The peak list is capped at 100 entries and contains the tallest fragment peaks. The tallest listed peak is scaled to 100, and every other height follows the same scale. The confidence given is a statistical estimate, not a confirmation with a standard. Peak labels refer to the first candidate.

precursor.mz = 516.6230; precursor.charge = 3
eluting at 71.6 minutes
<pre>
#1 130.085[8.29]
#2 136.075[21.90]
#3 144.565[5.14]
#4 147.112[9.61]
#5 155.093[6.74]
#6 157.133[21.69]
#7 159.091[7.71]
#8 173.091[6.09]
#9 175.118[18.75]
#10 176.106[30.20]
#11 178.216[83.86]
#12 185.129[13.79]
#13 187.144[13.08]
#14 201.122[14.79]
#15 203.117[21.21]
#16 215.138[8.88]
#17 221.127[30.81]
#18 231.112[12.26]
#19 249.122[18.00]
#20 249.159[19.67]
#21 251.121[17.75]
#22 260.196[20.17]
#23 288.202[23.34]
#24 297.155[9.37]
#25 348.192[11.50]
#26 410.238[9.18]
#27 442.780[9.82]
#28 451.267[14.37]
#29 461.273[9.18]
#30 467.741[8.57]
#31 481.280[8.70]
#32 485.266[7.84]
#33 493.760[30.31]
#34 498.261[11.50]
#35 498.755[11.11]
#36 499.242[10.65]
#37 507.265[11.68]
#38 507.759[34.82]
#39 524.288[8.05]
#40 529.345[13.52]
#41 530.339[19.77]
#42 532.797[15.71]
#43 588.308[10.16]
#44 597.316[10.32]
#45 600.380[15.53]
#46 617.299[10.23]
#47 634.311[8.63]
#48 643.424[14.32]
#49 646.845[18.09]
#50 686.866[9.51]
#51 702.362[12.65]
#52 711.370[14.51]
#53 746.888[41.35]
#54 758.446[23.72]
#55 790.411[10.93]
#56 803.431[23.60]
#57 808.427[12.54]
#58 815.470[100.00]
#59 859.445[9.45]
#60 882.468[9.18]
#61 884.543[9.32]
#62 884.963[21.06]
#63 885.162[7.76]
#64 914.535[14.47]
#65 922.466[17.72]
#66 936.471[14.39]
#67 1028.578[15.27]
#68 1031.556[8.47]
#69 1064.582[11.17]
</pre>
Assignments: 175.118 -> y1, 288.202 -> y2, 530.339 -> y3, 643.424 -> y4, 758.446 -> y5, 815.470 -> y6, 914.535 -> y7, 1028.578 -> y8, 249.122 -> b2, 634.311 -> b6, 790.411 -> b8, 231.112 -> b2-H2O, 617.299 -> b6-NH3, 221.127 -> a2
Call: FTLSANVGDLK(gg)LR
P(correct): 99%
Not ruled out: none
Modified residues: a diglycine remnant of ubiquitin on K11
Mass error: +0.3 ppm
Bond coverage: 9 of 12
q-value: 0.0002
Source protein: Vacuolar protein sorting-associated protein 16 homolog (VPS16, Q9H269)
Location: 153-165
Organism: Homo sapiens

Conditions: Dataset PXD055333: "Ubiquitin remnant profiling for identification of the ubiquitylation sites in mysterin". Organism of origin: Homo sapiens. Experimental condition: strain: HEK293T; material: cells; genotype: mysterin RZ finger mutant (H4509A) overexpression; extract: K-ε-GG ubiquitin remnant peptide enrichment. The proteins underwent trypsin digestion. Setup: Orbitrap Fusion Lumos, HCD.